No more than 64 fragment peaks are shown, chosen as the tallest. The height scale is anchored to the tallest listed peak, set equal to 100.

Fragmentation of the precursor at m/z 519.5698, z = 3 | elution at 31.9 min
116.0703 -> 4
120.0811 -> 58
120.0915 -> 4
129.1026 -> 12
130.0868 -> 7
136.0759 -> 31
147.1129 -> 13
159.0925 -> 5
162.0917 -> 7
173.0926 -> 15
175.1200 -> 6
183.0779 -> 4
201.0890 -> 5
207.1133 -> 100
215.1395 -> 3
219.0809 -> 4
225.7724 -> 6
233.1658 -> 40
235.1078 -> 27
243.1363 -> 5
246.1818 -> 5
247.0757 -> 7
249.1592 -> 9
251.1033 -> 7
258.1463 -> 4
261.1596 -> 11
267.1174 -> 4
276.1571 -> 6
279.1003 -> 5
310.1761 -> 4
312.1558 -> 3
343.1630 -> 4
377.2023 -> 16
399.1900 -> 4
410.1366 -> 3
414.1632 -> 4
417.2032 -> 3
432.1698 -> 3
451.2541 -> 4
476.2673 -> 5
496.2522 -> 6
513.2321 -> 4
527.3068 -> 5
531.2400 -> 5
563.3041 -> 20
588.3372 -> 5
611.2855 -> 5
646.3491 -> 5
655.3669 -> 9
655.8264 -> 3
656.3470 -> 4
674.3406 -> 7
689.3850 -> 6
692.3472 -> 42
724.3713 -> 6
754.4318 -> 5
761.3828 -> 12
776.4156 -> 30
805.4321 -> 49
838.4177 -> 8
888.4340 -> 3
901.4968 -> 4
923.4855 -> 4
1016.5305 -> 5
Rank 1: MDYMDFVQSHRK (99%)
Formula: C67H101N19O20S2; Calculated mass: 1555.6912 Da; Precursor mass error: -2.3 ppm; Intensity explained: 24%; Bonds covered: 8 of 11; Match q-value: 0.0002
Fragment ions: 120.0811 [imm. F] | 136.0759 [imm. Y] | 147.1129 [y1] | 129.1026 [y1-H2O] | 655.3669 [y5] | 247.0757 [b2] | 130.0868 [y1-NH3] | 754.4318 [y6] | 527.3068 [y4] | 1016.5305 [y8] | 901.4968 [y7] | 219.0809 [a2] | 451.2541 [y7 2+] | 410.1366 [b3] | 655.8264 [y10 2+]

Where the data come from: Peptides were generated by digestion with trypsin. Dissociation method: HCD.